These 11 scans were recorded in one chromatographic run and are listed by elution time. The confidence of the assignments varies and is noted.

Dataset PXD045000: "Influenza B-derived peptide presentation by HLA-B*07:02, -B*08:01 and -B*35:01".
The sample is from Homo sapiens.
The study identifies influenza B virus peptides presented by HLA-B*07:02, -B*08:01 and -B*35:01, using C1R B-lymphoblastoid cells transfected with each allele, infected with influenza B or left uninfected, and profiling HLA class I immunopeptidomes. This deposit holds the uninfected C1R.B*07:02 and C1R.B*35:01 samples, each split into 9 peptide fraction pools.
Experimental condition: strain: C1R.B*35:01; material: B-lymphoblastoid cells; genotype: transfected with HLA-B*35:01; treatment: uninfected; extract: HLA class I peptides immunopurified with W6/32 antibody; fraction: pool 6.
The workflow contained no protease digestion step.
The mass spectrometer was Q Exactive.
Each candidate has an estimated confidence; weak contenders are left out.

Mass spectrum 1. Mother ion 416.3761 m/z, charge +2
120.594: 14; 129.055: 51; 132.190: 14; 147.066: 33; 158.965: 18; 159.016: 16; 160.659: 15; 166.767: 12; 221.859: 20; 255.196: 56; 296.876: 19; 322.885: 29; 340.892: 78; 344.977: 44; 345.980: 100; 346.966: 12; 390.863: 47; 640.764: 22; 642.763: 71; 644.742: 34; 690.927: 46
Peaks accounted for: none
Ranking: none found

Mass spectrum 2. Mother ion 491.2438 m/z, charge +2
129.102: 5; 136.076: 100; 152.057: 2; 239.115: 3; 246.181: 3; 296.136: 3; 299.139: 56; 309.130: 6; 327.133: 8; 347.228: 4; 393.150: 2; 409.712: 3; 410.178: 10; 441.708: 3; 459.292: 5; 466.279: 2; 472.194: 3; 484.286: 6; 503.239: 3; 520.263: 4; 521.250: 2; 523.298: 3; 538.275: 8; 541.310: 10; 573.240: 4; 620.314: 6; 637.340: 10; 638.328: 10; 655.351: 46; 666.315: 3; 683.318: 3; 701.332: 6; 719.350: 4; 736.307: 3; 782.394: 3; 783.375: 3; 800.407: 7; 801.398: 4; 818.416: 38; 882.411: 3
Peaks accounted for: 136.076 = immonium Y; 239.115 = internal HT; 246.181 = y(2)+; 296.136 = internal GHT; 299.139 = a(2)+; 309.130 = b(5)-H2O++; 327.133 = b(2)+; 347.228 = y(3)+; 409.712 = y(7)++; 410.178 = internal NGHT; 466.279 = y(4)-H2O+; 472.194 = internal YNGH; 484.286 = y(4)+; 523.298 = y(5)-H2O+; 541.310 = y(5)+; 637.340 = y(6)-H2O+; 638.328 = y(6)-NH3+; 655.351 = y(6)+; 736.307 = b(6)+; 800.407 = y(7)-H2O+; 818.416 = y(7)+
Ranking:
#1 YYNGHTKV - secure
Theoretical neutral mass: 980.4716 Da; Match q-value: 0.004; Species: Homo sapiens

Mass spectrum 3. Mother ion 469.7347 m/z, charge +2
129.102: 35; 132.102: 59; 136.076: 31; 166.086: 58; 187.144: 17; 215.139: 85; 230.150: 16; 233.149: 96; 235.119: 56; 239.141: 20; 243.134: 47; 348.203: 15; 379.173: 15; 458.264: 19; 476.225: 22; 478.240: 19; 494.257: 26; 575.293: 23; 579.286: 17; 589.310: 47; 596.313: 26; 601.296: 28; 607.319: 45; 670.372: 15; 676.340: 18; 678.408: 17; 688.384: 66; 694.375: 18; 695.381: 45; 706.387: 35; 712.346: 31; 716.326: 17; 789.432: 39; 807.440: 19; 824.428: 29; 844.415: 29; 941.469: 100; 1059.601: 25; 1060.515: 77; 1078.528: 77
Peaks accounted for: none
Ranking: unidentified

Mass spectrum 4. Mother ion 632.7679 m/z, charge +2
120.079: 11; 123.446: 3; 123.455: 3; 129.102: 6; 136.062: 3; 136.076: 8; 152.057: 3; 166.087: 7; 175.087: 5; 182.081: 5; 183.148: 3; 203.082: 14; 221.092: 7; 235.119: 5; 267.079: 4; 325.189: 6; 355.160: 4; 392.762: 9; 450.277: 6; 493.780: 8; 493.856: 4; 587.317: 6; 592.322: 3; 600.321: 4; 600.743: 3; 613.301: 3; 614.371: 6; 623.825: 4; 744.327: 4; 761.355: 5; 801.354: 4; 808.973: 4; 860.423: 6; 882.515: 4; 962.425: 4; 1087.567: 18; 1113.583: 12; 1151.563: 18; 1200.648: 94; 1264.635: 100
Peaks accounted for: none
Ranking: no confident match

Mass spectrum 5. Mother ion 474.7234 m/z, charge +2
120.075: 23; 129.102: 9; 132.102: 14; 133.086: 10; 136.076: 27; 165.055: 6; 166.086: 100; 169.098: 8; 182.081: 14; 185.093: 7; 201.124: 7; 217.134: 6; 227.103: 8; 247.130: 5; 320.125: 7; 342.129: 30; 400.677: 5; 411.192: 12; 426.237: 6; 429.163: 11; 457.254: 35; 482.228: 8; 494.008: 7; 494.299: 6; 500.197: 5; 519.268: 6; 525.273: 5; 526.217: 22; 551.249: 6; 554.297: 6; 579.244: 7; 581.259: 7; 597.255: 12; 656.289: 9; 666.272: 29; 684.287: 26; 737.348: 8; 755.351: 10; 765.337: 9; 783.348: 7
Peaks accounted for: 166.086 = y(1)+; 169.098 = b(2)+; 342.129 = internal PED; 411.192 = internal PSPE; 429.163 = internal SPED; 482.228 = b(5)+; 526.217 = internal PSPED; 579.244 = b(6)-H2O+; 597.255 = b(6)+; 656.289 = a(7)+; 666.272 = b(7)-H2O+; 684.287 = b(7)+; 765.337 = b(8)-H2O+; 783.348 = b(8)+
Ranking:
#1 APSPEDSVF - probable
Theoretical neutral mass: 947.4236 Da; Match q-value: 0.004; Species: Homo sapiens

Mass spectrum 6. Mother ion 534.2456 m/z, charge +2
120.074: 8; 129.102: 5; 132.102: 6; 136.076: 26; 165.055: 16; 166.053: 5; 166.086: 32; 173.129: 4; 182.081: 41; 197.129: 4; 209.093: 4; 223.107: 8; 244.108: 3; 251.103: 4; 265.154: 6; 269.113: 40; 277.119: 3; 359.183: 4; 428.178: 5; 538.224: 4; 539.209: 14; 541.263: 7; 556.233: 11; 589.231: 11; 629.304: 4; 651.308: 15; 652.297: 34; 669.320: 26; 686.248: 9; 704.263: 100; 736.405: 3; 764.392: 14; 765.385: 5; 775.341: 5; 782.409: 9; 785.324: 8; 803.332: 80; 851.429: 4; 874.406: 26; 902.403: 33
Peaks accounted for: none
Ranking: no reliable match

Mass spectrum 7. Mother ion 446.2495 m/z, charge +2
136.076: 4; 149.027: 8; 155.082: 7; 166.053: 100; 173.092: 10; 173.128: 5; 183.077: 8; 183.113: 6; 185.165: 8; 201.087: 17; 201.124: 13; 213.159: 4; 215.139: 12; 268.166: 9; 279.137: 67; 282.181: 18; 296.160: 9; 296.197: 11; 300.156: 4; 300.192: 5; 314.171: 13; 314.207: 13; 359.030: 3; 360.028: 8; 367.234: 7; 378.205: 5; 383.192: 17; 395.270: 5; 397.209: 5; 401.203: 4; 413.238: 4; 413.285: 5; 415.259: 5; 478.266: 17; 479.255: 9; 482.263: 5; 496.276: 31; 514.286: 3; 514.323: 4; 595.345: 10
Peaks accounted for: 166.053 = y(1)+; 173.092 = a(2)+; 173.128 = internal VT-CO; 183.077 = b(2)-H2O+; 183.113 = internal VT-H2O; 185.165 = internal IV-CO; 201.087 = b(2)+; 201.124 = internal VT; 213.159 = internal IV; 215.139 = y(2)-CH4SO+; 279.137 = y(2)+; 282.181 = internal VTV-H2O; 296.160 = b(3)-H2O+; 300.192 = internal VTV; 314.171 = b(3)+; 314.207 = y(3)-CH4SO+; 378.205 = y(3)+; 413.238 = b(4)+; 479.255 = y(4)+; 496.276 = b(5)-H2O+; 514.286 = b(5)+; 514.323 = y(5)-CH4SO+; 595.345 = b(6)-H2O+
Ranking:
#1 EAIVTVIM(ox) - secure
Theoretical neutral mass: 890.4783 Da; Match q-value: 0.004; Species: Homo sapiens

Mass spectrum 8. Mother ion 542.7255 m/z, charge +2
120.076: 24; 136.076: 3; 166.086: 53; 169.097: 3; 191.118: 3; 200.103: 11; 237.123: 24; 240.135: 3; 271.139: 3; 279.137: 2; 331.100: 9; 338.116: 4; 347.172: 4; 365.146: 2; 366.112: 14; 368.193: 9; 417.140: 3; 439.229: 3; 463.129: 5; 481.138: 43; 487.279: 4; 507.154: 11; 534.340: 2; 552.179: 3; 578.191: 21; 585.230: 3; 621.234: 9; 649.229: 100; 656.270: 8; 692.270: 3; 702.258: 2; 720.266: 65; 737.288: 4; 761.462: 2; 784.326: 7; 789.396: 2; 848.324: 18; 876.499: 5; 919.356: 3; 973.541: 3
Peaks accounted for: 166.086 = y(1)+; 200.103 = b(2)+; 237.123 = y(2)+; 347.172 = y(3)-H2O+; 692.270 = a(7)+; 702.258 = b(7)-H2O+; 720.266 = b(7)+; 848.324 = b(8)+; 919.356 = b(9)+
Ranking:
#1 QASDSQCQAF - favoured

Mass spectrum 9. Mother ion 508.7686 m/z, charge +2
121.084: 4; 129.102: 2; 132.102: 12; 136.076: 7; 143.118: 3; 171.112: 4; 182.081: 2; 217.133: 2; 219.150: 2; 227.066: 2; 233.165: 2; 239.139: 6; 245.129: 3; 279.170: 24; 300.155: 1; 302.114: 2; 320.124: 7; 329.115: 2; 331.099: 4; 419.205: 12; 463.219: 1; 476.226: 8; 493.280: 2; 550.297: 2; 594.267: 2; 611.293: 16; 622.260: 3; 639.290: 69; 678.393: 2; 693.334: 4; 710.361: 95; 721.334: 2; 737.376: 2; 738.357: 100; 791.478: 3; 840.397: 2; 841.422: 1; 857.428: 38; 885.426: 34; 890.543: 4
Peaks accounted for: 132.102 = y(1)+; 136.076 = immonium Y; 279.170 = y(2)+; 320.124 = internal FDG; 419.205 = b(3)+; 476.226 = b(4)+; 611.293 = a(5)+; 622.260 = b(5)-NH3+; 639.290 = b(5)+; 710.361 = a(6)+; 721.334 = b(6)-NH3+; 738.357 = b(6)+; 857.428 = a(7)+; 885.426 = b(7)+
Ranking:
#1 RFDGYVFL - probable
Theoretical neutral mass: 1015.5127 Da; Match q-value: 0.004; Species: Homo sapiens

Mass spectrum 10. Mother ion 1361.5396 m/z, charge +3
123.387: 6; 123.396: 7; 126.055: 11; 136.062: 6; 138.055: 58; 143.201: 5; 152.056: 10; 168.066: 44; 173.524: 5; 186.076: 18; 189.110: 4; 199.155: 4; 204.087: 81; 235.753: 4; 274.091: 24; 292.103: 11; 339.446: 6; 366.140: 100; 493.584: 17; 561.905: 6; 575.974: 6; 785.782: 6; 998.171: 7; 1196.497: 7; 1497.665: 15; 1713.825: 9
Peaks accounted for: none
Ranking: no confident match

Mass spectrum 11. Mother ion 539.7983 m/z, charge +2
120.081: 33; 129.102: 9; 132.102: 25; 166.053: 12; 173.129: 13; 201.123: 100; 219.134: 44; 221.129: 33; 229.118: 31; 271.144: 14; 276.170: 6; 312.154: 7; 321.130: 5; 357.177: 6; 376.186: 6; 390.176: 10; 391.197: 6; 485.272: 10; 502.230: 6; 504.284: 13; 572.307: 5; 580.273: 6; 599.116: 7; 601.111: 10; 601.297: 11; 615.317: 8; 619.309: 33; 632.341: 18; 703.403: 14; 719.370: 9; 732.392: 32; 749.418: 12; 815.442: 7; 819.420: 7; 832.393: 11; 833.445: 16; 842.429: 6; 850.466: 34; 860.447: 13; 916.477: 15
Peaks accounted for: 120.081 = immonium F; 132.102 = y(1)+; 201.123 = a(2)+; 219.134 = y(2)+; 229.118 = b(2)+; 276.170 = internal FK; 357.177 = internal DIQ; 376.186 = b(3)+; 391.197 = internal FKD; 485.272 = internal KDIQ; 504.284 = b(4)+; 601.297 = b(5)-H2O+; 619.309 = b(5)+; 703.403 = y(6)+; 732.392 = b(6)+; 833.445 = y(7)-NH3+; 850.466 = y(7)+; 860.447 = b(7)+
Ranking:
#1 DLFKDIQSL - secure
Theoretical neutral mass: 1077.5706 Da; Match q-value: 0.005; Species: Homo sapiens